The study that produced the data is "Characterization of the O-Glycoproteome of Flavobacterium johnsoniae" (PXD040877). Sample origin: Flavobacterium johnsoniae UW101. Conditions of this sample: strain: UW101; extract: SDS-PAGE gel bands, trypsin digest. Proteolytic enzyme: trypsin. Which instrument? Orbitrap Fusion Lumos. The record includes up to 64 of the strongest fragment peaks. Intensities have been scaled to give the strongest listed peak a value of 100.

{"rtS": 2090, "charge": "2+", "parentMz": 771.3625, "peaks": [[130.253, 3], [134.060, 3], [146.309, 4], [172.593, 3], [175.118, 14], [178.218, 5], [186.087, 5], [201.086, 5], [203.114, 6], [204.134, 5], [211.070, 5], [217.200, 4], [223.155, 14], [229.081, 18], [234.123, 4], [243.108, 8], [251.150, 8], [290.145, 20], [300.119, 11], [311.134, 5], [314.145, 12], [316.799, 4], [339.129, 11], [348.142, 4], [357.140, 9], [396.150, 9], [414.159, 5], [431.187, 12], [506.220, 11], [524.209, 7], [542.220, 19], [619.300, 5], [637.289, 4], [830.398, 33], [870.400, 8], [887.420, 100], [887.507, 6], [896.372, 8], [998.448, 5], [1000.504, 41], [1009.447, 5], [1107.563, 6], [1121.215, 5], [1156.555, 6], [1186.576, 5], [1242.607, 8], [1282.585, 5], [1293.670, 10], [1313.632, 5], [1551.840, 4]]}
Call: (ac)-ADAGGQIGPNLTDDR [75%]
Fragment ions: 175.12 y1 | 186.09 int(GQ) | 201.09 a2 | 211.07 b2-H2O | 229.08 b2 | 243.11 int(GGQ) | 290.15 y2 | 300.12 b3 | 314.15 int(AGGQ) | 339.13 b4-H2O | 357.14 b4 | 396.15 b5-H2O | 414.16 b5 | 506.22 y4 | 524.21 b6-H2O | 542.22 b6 | 619.30 y5 | 637.29 b7-H2O | 830.40 y7 | 870.40 y8-NH3 | 887.42 y8 | 1000.50 y9 | 1242.61 y12 | 1313.63 y13